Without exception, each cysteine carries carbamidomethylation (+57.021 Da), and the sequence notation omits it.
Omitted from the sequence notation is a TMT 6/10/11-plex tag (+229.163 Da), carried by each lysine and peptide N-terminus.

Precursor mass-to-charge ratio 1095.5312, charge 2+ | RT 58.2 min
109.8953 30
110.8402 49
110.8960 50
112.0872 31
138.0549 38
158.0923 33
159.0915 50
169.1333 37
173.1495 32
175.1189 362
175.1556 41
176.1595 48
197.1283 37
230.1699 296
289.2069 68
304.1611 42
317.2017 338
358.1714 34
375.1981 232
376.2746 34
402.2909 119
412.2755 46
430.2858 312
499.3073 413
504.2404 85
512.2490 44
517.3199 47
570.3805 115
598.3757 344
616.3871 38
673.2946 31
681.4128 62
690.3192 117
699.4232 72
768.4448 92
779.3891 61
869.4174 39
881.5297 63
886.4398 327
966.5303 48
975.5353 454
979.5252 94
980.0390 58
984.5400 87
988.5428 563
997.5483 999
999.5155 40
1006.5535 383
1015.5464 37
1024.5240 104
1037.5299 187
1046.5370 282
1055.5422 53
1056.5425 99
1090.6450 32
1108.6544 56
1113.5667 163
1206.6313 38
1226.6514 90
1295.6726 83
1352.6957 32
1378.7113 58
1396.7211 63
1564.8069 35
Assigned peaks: 175.12 = y_1 +R; 304.16 = y_2 +E; 375.20 = y_3 +A; 504.24 = y_4 +E; 690.32 = y_5 +W; 886.44 = y_7 +PV; 999.52 = y_8 +L; 1056.54 = y_9 +G; 1113.57 = y_10 +G; 1226.65 = y_11 +L; 317.20 = b_1 +S; 430.29 = b_2 +L; 158.09 = y_1-NH3; 358.17 = y_3-NH3; 673.29 = y_5-NH3; 869.42 = y_7-NH3; 1295.67 = y_12-H3PO4; 1396.72 = y_13-H3PO4; 412.28 = b_2-H2O; 499.31 = b_3-H3PO4; 598.38 = b_4-H3PO4; 699.42 = b_5-H3PO4; 779.39 = b_5-H2O; 1206.63 = b_10-H3PO4; 289.21 = a_1; 402.29 = a_2; 1046.54 = p-H3PO4++; 169.13 = int. PV-CO; 197.13 = int. PV; 512.25 = int. PVWE; 112.09 = immonium R-NH3; 159.09 = immonium W; 230.17 = intact tag
Possible sequences:
1. SLS[Phospho]VTS[Phospho]LGGLPVWEAER | 80%
2. SLSVT[Phospho]S[Phospho]LGGLPVWEAER | 20%

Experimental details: Organism: Mus musculus. Sample conditions: material: liver; extract: phosphopeptides (IMAC enrichment). Protease for the digest: trypsin. How were the spectra acquired? On Q Exactive Plus, using HCD.